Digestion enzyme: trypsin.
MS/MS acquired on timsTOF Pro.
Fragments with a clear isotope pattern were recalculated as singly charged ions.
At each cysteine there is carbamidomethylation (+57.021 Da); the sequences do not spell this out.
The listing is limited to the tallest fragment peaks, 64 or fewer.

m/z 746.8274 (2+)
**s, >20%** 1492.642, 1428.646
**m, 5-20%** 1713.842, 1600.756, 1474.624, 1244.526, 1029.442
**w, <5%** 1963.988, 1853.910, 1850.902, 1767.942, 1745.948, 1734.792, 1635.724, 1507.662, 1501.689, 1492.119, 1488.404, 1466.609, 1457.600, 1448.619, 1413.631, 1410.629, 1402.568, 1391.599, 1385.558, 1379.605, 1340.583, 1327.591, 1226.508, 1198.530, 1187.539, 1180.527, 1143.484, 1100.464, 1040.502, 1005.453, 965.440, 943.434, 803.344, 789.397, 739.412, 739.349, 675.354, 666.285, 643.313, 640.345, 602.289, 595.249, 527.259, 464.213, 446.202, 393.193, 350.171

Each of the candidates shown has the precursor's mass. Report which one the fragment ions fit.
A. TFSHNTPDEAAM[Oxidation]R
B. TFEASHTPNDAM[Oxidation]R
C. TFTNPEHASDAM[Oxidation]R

C, namely TFTNPEHASDAM[Oxidation]R. Matching b and y ions: 5 for A, 4 for B and 11 for C.

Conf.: 0.99
Identified fragments: {"1492.642": "precursor", "1029.442": "y9", "1244.526": "y11", "1143.484": "y10", "965.440": "y9-CH4SO", "595.249": "y5", "803.344": "y7", "666.285": "y6", "739.349": "y7-CH4SO", "393.193": "y3", "1391.599": "y12", "464.213": "b4", "1100.464": "b10", "350.171": "b3", "446.202": "b4-H2O", "602.289": "y6-CH4SO", "1180.527": "y11-CH4SO"}